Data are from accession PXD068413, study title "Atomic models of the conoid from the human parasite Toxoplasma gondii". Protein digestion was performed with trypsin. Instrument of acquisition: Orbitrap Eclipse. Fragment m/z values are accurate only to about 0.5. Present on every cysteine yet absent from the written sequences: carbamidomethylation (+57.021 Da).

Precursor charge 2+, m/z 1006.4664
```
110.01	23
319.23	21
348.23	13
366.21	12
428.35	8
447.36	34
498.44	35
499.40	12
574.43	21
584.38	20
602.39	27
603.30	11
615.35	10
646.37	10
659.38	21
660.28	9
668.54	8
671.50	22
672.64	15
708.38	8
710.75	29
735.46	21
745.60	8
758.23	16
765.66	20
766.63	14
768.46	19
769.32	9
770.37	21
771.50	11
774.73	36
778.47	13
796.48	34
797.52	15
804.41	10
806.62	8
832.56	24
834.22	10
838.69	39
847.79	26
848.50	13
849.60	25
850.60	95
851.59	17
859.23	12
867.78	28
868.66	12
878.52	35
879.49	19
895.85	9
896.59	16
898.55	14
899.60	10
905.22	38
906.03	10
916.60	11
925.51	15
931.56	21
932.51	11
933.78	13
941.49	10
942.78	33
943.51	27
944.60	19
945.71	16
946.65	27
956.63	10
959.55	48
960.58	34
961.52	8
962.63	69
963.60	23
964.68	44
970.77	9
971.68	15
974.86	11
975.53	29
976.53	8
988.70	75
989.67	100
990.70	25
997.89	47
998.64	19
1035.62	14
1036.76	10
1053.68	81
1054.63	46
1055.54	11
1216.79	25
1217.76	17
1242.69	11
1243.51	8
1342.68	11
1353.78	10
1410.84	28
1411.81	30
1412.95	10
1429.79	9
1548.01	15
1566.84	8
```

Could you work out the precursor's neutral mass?
The value is 2010.918 Da, the product of (m/z − 1.00728) and 2.

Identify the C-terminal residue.
Lysine, i.e. K.

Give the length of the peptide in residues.
Its length is 18 residues.

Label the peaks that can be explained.
1053.68 y10, 959.55 b8, 997.89 precursor-H2O++, 1054.63 y10 iso1, 905.22 b16++, 774.73 y14++, 447.36 y4, 960.58 b8 iso1, 796.48 b7, 1411.81 y13 iso1, 1410.84 y13, 867.78 y16++, 602.39 b5, 1216.79 y11, 671.50 y6, 931.56 a8, 659.38 b6, 574.43 a5, 319.23 y3, 584.38 b5-H2O or y5, 768.46 a7, 1217.76 y11 iso1, 797.52 b7 iso1, 1548.01 y14, 1035.62 y10-H2O, 348.23 b3-H2O, 778.47 b7-H2O, 366.21 b3, 603.30 b5 iso1, 1242.69 b11, 899.60 y8, 941.49 b8-H2O, 1036.76 y10-H2O iso1, 1353.78 y12, 956.63 y9, 660.28 b6 iso1, 668.54 y12-H2O++, 1243.51 b11 iso1

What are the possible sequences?
YDSVHGHYPGEVSHKDGK (99%)

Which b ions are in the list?
b3, b5, b6, b7, b8, b11 and b16.

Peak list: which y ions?
y3, y4, y6, y8, y9, y10, y11, y12, y13, y14 and y16.

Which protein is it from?
Glyceraldehyde-3-phosphate dehydrogenase (GAPDH1, A0A125YJ40), residues 197 to 214.

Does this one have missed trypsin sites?
Total missed: 1 (after K15).